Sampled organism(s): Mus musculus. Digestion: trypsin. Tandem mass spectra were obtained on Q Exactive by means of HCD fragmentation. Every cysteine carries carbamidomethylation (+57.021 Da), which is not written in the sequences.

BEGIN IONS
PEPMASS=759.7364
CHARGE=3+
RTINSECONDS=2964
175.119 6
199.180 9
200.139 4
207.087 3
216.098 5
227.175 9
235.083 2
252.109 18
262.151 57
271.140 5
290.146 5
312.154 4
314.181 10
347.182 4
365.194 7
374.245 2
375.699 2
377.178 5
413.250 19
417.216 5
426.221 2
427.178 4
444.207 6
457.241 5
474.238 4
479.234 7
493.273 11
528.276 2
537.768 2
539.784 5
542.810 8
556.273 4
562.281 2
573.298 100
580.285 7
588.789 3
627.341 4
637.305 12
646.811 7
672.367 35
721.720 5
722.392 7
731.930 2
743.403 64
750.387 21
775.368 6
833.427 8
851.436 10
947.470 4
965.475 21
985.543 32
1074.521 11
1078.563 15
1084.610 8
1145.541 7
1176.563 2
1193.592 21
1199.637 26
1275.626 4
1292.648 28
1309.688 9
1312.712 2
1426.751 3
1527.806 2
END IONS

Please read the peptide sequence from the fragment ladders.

The precursor m/z of 759.7364 at charge 3+ translates to a neutral mass of 2276.187 Da.

y ladder, read from the C-terminal end, beginning with water plus a proton (19.018):
y1 175.119: +156.101 = R
y2 262.151: +87.032 = S
y3 377.178: +115.027 = D
y5 573.298: +196.120 = tentatively P + V, order unknown
y6 672.367: +99.069 = V
y7 743.403: +71.036 = A
y? 985.543: +242.140 = tentatively E + L/I, or K + N, order unknown
y? 1084.610: +99.067 = V
y? 1199.637: +115.027 = D
y? 1312.712: +113.075 = L/I
y? 1426.751: +114.039 = N
y? 1527.806: +101.055 = T
Step from the final y ion to the whole peptide (MH+): 749.39 = an unresolved gap

From a start of one proton (1.007), the b ions read from the N-terminal end:
b2 252.109: +251.102 = tentatively H + N, order unknown
b3 365.194: +113.085 = L/I
b4 479.234: +114.040 = N
b5 580.285: +101.051 = T
b6 637.305: +57.020 = G
b7 750.387: +113.082 = L/I
b8 851.436: +101.049 = T
b9 965.475: +114.039 = N
b10 1078.563: +113.088 = L/I
b11 1193.592: +115.029 = D
b12 1292.648: +99.056 = V

Combined: <gap 251.102>LNTGLTNLDV<gap 242.140>AV<gap 196.120>DSR. These steps give only the mass of each gap. L stands for leucine or isoleucine, which have the same mass.

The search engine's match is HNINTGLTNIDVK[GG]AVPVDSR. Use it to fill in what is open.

The gap of 251.102 is HN, calculated 251.102.
The gap of 242.140 is K[GG], calculated 242.138.
The gap of 196.120 is PV, calculated 196.121.
Peptide mass: 2276.187 Da (calculated).

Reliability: very strong
Peak annotations: y1 at 175.119 | y2 at 262.151 | y3 at 377.178 | y5 at 573.298 | y6 at 672.367 | y7 at 743.403 | y8 at 985.543 | y8 2+ at 493.273 | y9 at 1084.610 | y9 2+ at 542.810 | y10 at 1199.637 | y11 at 1312.712 | y12 at 1426.751 | y13 at 1527.806 | b2 at 252.109 | b3 at 365.194 | b4 at 479.234 | b5 at 580.285 | b6 at 637.305 | b7 at 750.387 | b7 2+ at 375.699 | b8 at 851.436 | b8 2+ at 426.221 | b9 at 965.475 | b10 at 1078.563 | b10 2+ at 539.784 | b11 at 1193.592 | b12 at 1292.648 | y5-NH3 at 556.273 | b2-NH3 at 235.083 | b3-H2O at 347.182 | b8-H2O at 833.427 | b8-H2O 2+ at 417.216 | b9-H2O at 947.470 | b9-H2O 2+ at 474.238 | b11-NH3 at 1176.563 | b11-NH3 2+ at 588.789 | b12-NH3 at 1275.626 | a7 at 722.392 | int(NT) at 216.098 | int(PVD) at 312.154 | int(K[GG]A) at 314.181 | int(VK[GG]A) at 413.250 | int(TNID) at 444.207 | int(DVK[GG]) at 457.241 | int(DVK[GG]A) at 528.276